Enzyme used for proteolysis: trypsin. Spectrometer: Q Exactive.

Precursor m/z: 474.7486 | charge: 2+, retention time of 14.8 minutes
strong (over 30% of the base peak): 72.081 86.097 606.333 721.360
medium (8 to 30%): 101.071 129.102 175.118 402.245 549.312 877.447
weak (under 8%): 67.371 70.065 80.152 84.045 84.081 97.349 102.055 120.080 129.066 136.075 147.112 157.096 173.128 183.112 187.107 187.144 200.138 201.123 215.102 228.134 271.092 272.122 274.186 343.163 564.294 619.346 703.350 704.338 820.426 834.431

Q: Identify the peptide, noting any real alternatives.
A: AGVDGFQVR
Est. probability: 0.99

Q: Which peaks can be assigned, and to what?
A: 72.08 immonium V, 721.36 y6, 606.33 y5, 129.10 int GV-CO, 175.12 y1, 402.25 y3, 101.07 a2, 549.31 y4, 877.45 y8, 129.07 b2, 120.08 immonium F, 820.43 y7, 228.13 b3, 215.10 int VD, 157.10 int GV, 272.12 int GVD, 84.05 immonium Q-NH3, 703.35 y6-H2O, 704.34 y6-NH3, 274.19 y2, 200.14 a3, 187.11 int VD-CO, 343.16 b4

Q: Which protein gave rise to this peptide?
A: Solute carrier family 3 member 2 (SLC3A2, A0A8C0MLF6), residues 243 to 251 (other genes whose proteins hold it: 2).

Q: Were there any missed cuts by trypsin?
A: Count: 0.